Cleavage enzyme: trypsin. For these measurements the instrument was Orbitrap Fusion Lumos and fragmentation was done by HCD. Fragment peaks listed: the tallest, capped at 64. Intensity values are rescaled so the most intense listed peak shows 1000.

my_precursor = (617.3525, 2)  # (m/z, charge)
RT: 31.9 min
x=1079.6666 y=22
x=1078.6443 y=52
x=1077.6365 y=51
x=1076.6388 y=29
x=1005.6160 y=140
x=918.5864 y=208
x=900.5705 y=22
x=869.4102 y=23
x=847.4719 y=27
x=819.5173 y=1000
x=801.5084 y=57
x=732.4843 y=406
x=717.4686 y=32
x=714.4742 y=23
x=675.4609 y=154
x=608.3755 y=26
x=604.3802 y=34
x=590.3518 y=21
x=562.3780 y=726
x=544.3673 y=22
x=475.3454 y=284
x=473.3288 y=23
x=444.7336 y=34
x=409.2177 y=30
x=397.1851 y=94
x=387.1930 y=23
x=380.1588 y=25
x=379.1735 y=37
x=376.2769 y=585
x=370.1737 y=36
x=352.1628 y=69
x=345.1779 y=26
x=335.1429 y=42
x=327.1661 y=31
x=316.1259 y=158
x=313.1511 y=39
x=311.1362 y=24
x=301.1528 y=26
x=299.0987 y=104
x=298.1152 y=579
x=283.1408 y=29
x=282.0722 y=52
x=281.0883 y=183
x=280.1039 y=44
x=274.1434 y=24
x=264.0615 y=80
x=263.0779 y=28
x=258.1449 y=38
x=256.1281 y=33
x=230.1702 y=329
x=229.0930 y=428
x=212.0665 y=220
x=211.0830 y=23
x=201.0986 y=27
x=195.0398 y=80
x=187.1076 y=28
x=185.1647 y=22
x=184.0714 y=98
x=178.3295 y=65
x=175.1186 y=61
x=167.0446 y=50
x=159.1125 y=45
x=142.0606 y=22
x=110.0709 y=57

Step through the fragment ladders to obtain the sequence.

The precursor at m/z 617.3525, charge 2+, has a neutral mass of 1232.690 Da.

y series from the C-terminal end, starting value H2O + H+ (19.018):
y1 376.2769: +357.2591 = K(+229.16)
y2 475.3454: +99.0685 = V
y3 562.3780: +87.0326 = S
y4 675.4609: +113.0829 = L/I
y5 732.4843: +57.0234 = G
y6 819.5173: +87.0330 = S
y7 918.5864: +99.0691 = V
y8 1005.6160: +87.0296 = S
From the last y ion to the intact peptide (MH+): 228.08 = possibly M + P, or N + N (order not shown)

b series, N-terminal residue first, counted from a proton (1.007):
b2 229.0930: +228.0857 = possibly M + P, or N + N (order not shown)
b3 316.1259: +87.0329 = S

The steps fix [228.0857]SVSGLSVK[+229.1629], where a mass stands for residues that they leave open. Mass does not tell L from I, so L stands for either.

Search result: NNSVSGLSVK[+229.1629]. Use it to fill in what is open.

228.0857 = NN (calculated 228.086)
Its calculated mass is 1232.693 Da, and the precursor gives 1232.690.

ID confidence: 99%
Explained peaks: [(159.1125, "int SV-28"), (187.1076, "int SV"), (201.0986, "a2"), (211.0830, "b2-18"), (212.0665, "b2-17"), (229.0930, "b2"), (230.1702, "cleaved tag"), (258.1449, "int SGL"), (283.1408, "int NSV-18"), (298.1152, "b3-18"), (299.0987, "b3-17"), (301.1528, "int NSV"), (316.1259, "b3"), (345.1779, "int SGLS"), (376.2769, "y1"), (397.1851, "b4-18"), (475.3454, "y2"), (544.3673, "y3-18"), (562.3780, "y3"), (675.4609, "y4"), (714.4742, "y5-18"), (732.4843, "y5"), (801.5084, "y6-18"), (819.5173, "y6"), (900.5705, "y7-18"), (918.5864, "y7"), (1005.6160, "y8")]